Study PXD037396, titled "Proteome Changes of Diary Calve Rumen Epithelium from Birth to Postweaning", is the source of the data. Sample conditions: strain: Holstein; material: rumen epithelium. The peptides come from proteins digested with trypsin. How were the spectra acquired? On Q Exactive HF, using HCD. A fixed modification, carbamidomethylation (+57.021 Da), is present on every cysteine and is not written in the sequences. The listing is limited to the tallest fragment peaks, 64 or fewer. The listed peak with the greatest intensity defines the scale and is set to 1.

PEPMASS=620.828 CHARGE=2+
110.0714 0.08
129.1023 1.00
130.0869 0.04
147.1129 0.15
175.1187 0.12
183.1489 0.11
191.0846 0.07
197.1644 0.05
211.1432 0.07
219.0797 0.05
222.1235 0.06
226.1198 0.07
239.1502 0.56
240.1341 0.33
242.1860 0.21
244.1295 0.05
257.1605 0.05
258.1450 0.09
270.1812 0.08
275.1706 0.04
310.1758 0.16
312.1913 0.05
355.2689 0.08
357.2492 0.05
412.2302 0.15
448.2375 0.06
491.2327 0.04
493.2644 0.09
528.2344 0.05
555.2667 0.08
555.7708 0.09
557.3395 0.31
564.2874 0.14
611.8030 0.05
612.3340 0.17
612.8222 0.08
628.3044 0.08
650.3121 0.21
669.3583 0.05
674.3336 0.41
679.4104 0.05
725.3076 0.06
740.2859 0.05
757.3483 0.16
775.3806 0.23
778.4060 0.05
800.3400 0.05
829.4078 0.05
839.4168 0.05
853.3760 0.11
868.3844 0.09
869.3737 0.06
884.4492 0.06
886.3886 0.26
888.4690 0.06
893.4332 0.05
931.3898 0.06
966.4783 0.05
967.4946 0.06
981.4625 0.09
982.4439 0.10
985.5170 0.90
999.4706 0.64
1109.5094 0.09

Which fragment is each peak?
147.11 y(1); 275.17 y(2); 412.23 y(3); 628.30 y(5); 757.35 y(6); 886.39 y(7); 999.47 y(8); 564.29 y(9)^2+; 242.19 b(2); 355.27 b(3); 966.48 b(8); 129.10 y(1)-H2O; 130.09 y(1)-NH3; 257.16 y(2)-H2O; 258.15 y(2)-NH3; 868.38 y(7)-H2O; 981.46 y(8)-H2O; 982.44 y(8)-NH3; 491.23 y(8)-H2O^2+; 555.77 y(9)-NH3^2+; 110.07 Imm-H

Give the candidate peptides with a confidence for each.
{"LKLEETDHQK": "confident, 99%"}
Apparently also in the isolation window: MSEDKPQDYK (2+), giving 219.08 b(2); 310.18 y(2); 650.31 y(5); 778.41 y(6); 893.43 y(7); 1109.51 y(9)